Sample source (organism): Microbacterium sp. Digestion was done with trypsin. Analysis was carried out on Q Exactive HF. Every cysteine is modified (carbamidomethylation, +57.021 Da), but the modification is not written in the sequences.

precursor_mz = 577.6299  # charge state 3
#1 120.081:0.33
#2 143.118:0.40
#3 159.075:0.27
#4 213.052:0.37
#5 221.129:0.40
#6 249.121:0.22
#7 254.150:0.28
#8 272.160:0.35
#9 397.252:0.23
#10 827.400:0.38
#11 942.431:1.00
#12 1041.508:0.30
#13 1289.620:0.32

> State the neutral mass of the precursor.
Taking the proton mass 1.00728 off the m/z and then multiplying by 3 gives 1729.868 Da.

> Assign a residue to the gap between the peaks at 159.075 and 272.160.
Gap 113.085: leucine or isoleucine (L/I), residue mass 113.084.

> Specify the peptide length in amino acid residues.
15 residues.

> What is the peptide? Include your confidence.
TGIAVTFVDWEDLHK
Certainty: confident

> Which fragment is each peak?
imm. F	120.081
b2	159.075
TF-CO internal	221.129
TF internal	249.121
b3-H2O	254.150
b3	272.160
y3	397.252
y6	827.400
y7	942.431
y8	1041.508
y10	1289.620

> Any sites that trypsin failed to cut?
Missed sites: 0.

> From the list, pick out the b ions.
b2 and b3.

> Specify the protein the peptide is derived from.
RNA helicase (F6W70_05590, A0AAD3X5I7, Microbacterium maritypicum), residues 340 to 354 (shared; other genes: 3).